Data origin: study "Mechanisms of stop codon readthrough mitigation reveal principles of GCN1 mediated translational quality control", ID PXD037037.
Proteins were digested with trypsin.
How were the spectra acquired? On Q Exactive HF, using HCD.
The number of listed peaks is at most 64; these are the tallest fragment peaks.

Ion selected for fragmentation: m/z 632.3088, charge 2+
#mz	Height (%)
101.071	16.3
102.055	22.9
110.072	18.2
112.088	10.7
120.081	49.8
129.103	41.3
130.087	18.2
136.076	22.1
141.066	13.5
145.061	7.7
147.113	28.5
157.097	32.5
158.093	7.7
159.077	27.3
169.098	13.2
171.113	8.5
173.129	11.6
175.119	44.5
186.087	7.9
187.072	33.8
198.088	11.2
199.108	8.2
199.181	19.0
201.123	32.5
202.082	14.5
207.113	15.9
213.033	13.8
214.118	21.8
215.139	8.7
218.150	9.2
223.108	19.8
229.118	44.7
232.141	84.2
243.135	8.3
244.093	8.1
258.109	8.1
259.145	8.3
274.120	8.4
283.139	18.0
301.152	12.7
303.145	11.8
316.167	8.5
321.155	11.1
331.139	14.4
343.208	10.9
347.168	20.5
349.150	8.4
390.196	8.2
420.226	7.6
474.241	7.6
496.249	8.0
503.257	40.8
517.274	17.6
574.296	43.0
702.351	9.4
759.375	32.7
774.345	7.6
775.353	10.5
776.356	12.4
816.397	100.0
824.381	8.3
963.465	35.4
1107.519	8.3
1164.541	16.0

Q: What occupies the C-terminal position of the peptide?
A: Arginine, i.e. R.

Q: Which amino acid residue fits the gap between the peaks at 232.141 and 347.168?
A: The gap amounts to 115.027; the matching residue is aspartate (D) at residue mass 115.027.

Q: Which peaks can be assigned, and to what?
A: 175.119 y1, 232.141 y2, 347.168 y3, 503.257 y5, 574.296 y6, 702.351 y7, 759.375 y8, 816.397 y9, 963.465 y10, 1107.519 y12, 1164.541 y13, 157.097 b2, 214.118 b3, 301.152 b4, 158.093 y1-NH3, 283.139 b4-H2O, 129.103 a2, 145.061 internal GS, 186.087 internal GQ, 202.082 internal GGS, 349.150 internal GGSF, 101.071 imm Q, 112.088 imm R-NH3, 120.081 imm F

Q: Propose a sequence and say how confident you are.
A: VGGSFGGQAGVDGR [very high, 99%]

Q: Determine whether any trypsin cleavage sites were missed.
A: No site was missed.